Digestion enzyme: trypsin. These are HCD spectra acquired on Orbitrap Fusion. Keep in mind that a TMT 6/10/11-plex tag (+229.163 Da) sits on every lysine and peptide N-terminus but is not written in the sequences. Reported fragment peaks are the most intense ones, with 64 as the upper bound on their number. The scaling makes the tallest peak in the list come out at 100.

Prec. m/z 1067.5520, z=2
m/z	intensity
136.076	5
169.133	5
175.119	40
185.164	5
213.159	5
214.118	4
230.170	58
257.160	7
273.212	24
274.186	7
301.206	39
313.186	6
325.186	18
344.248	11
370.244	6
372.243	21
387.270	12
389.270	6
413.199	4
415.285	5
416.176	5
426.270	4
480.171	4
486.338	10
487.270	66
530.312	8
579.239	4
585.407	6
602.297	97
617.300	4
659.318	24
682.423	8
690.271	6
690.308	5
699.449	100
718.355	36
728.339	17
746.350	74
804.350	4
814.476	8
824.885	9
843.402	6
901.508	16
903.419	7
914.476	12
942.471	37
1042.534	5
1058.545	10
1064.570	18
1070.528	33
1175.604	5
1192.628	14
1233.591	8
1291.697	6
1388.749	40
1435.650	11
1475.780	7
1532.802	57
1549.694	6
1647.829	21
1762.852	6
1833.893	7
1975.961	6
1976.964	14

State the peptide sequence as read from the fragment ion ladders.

The precursor m/z of 1067.5520 at charge 2+ translates to a neutral mass of 2133.089 Da.

y ladder, read from the C-terminal end, beginning with water plus a proton (19.018):
y1 175.119: +156.101 = R
y2 274.186: +99.067 = V
y3 387.270: +113.084 = L/I
y4 486.338: +99.068 = V
y5 585.407: +99.069 = V
y6 699.449: +114.042 = N
y7 814.476: +115.027 = D
y8 901.508: +87.032 = S
y9 1064.570: +163.062 = Y
y10 1192.628: +128.058 = Q
y11 1291.697: +99.069 = V
y12 1388.749: +97.052 = P
y13 1475.780: +87.031 = S
y14 1532.802: +57.022 = G
y15 1647.829: +115.027 = D
y16 1762.852: +115.023 = D
y17 1833.893: +71.041 = A
From the final y ion to the whole peptide (MH+): 300.20 = A with the terminal +229.16

b series | from N-terminus | start H+ (1.007):
b1 301.206: +300.199 = A with the terminal +229.16
b2 372.243: +71.037 = A
b3 487.270: +115.027 = D
b4 602.297: +115.027 = D
b5 659.318: +57.021 = G
b6 746.350: +87.032 = S
b7 843.402: +97.052 = P
b8 942.471: +99.069 = V
b9 1070.528: +128.057 = Q
b10 1233.591: +163.063 = Y
b12 1435.650: +202.059 = possibly A + M, or C + V, or D + S
b13 1549.694: +114.044 = N

The peptide matched here is AADDGSPVQYSDNVVLVR; its mass is calculated as 2133.091 Da. These steps cannot tell L from I.

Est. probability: 99%
Assigned peaks: imm(Y) (136.08) | y1 (175.12) | internal-VL-CO (185.16) | internal-VL (213.16) | internal-NV (214.12) | tag ion (230.17) | y2-NH3 (257.16) | a1 (273.21) | y2 (274.19) | b1 (301.21) | internal-NVV (313.19) | internal-PVQ (325.19) | a2 (344.25) | y3-NH3 (370.24) | b2 (372.24) | y3 (387.27) | internal-SDNV (416.18) | internal-NVVL (426.27) | internal-YSDN (480.17) | y4 (486.34) | b3 (487.27) | y5 (585.41) | b4 (602.30) | b5 (659.32) | y6-NH3 (682.42) | internal-PVQYSD (690.31) | y6 (699.45) | a6 (718.36) | b6-H2O (728.34) | b6 (746.35) | y7 (814.48) | b7 (843.40) | y8 (901.51) | a8 (914.48) | b8 (942.47) | a9 (1042.53) | precursor-H2O²⁺ (1058.55) | y9 (1064.57) | b9 (1070.53) | y10-NH3 (1175.60) | y10 (1192.63) | b10 (1233.59) | y11 (1291.70) | y12 (1388.75) | b12 (1435.65) | y13 (1475.78) | y14 (1532.80) | b13 (1549.69) | y15 (1647.83) | y16 (1762.85) | y17 (1833.89)